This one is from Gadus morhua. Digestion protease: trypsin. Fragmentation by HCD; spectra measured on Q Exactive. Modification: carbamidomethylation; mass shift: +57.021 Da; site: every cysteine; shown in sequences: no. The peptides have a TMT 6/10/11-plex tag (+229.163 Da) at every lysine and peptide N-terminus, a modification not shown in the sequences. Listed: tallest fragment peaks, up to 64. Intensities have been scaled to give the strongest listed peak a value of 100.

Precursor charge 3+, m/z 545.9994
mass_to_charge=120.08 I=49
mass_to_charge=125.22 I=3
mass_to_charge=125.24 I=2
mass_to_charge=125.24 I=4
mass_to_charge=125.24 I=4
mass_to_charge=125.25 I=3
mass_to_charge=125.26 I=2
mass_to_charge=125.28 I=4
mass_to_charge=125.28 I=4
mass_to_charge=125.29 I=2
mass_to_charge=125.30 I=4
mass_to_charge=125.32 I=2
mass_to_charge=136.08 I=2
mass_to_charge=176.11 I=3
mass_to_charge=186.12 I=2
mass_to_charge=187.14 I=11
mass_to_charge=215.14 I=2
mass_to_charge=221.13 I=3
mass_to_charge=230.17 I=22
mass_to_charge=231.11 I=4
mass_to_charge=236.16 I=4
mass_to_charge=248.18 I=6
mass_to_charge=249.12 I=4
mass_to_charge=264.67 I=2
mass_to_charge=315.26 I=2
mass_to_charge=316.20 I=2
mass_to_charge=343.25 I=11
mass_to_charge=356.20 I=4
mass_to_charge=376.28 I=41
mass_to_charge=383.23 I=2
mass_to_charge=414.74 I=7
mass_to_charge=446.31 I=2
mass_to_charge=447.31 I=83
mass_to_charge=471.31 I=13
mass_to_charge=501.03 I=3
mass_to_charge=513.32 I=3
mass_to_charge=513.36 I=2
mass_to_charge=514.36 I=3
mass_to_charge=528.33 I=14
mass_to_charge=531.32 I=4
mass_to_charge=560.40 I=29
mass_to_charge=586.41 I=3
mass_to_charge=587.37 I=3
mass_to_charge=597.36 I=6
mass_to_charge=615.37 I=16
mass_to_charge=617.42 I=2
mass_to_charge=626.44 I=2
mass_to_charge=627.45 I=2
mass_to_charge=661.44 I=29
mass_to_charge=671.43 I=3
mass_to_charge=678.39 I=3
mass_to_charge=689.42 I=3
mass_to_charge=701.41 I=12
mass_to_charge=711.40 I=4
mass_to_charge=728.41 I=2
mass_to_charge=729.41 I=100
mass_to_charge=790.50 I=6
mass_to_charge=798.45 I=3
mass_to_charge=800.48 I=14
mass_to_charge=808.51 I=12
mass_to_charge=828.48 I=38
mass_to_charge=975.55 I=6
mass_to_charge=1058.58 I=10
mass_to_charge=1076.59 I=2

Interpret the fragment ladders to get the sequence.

Precursor neutral mass is 1634.976 Da (m/z 545.9994, charge state 3+).

Reading from the C-terminal end, the y series starts at water plus a proton (19.018):
y1 376.28: +357.26 = K(+229.16)
y2 447.31: +71.03 = A
y3 560.40: +113.09 = L/I
y4 661.44: +101.04 = T
y5 808.51: +147.07 = F
From the last y ion to the intact peptide (MH+): 827.47 = an unresolved gap

b series, N-terminal end first, starting from the mass of a proton (1.007):
b1 343.25: +342.24 = L/I with the terminal +229.16
b2 471.31: +128.06 = Q
b3 528.33: +57.02 = G
b4 615.37: +87.04 = S
b5 729.41: +114.04 = N
b6 828.48: +99.07 = V
b7 975.55: +147.07 = F
b8 1076.59: +101.04 = T
Delta mass, final b ion to full peptide (MH+ minus water): 541.38 = an unresolved gap

matched_peptide = LQGSNVFTIAK; calculated_mass = 1634.976 Da. Telling L from I takes more than these masses.

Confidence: 0.99
Fragment annotation:
| m/z | ion |
|---|---|
| 729.41 | b5 |
| 447.31 | y2 |
| 120.08 | F immonium |
| 376.28 | y1 |
| 828.48 | b6 |
| 661.44 | y4 |
| 560.40 | y3 |
| 230.17 | tag ion |
| 615.37 | b4 |
| 800.48 | a6 |
| 528.33 | b3 |
| 471.31 | b2 |
| 701.41 | a5 |
| 808.51 | y5 |
| 187.14 | TI-CO internal |
| 343.25 | b1 |
| 1058.58 | b8-H2O |
| 597.36 | b4-H2O |
| 790.50 | y5-H2O |
| 975.55 | b7 |
| 711.40 | b5-H2O |
| 249.12 | FT internal |
| 231.11 | FT-H2O internal |
| 221.13 | FT-CO internal |
| 587.37 | a4 |
| 1076.59 | b8 |
| 315.26 | a1 |
| 215.14 | TI internal |